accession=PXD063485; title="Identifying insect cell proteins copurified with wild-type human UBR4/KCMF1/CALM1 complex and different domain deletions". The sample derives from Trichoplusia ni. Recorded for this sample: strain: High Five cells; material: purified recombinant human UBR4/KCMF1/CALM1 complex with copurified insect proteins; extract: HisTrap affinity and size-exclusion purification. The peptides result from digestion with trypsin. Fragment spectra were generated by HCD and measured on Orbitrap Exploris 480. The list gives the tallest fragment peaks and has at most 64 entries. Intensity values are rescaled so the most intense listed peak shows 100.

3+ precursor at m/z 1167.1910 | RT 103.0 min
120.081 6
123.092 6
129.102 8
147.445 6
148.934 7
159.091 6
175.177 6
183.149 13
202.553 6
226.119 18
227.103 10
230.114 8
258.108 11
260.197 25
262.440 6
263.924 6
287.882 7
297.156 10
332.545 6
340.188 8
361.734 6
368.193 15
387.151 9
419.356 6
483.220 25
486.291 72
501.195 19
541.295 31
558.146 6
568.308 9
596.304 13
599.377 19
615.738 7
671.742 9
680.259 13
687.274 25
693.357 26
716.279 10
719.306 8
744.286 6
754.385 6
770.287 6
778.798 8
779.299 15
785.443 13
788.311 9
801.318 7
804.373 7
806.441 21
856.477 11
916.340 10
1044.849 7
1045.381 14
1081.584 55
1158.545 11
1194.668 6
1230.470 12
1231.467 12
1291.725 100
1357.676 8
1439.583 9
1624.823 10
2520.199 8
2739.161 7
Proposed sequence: [Carbamidomethyl]-AEENWNDENAEAGSMAVDSMPLPQAADIPEIK
Probability correct: 0.70
Competing matches: AE[Carbamidomethyl]ENWNDENAEAGSMAVDSMPLPQAADIPEIK (confidence 0.05); something else (confidence 0.25)
The fragments leave the site open.
Assigned peaks, taking the likeliest candidate: y2 260.197, y4 486.291, y5 599.377, y7 785.443, y8 856.477, y10 1081.584, y10 2+ 541.295, y11 1194.668, y12 1291.725, y15 1624.823, b2 258.108, b3 387.151, b4 501.195, b5 687.274, b6 801.318, b7 916.340, b8 1045.381, b10 1230.470, y1-H2O 129.102, a2 230.114, int(PQ) 226.119, int(PE) 227.103, int(PQA) 297.156, int(IPE) 340.188, int(PQAA) 368.193, int(PQAAD) 483.220, int(PQAADI) 596.304, Imm-W 159.091, b10 isotope 1231.467